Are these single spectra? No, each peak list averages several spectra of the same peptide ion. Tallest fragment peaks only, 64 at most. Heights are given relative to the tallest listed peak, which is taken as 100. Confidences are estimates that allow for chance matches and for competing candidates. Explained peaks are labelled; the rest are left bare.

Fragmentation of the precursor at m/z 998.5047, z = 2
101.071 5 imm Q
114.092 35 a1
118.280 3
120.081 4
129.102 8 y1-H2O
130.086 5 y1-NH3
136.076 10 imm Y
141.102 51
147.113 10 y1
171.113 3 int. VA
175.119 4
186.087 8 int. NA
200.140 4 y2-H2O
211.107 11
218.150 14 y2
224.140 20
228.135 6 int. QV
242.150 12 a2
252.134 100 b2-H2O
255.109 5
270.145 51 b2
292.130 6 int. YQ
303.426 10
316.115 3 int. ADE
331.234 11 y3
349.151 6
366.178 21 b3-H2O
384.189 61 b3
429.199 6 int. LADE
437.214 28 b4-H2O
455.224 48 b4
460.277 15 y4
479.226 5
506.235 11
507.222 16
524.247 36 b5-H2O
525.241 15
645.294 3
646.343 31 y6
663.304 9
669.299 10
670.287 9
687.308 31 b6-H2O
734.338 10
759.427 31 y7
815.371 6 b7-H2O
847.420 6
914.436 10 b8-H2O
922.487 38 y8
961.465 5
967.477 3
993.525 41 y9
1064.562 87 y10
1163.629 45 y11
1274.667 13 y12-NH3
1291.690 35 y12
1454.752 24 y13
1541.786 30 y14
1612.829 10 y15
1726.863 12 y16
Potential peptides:
1. [Acetyl]-VQNASYQVAAYLADEIAK, 0.99
Modified residues: acetylation on the N-terminus | Theoretical neutral mass: 1994.9949 Da | Bonds covered: 15 of 17

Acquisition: Species: Escherichia coli. The technique used to fragment the peptides was HCD.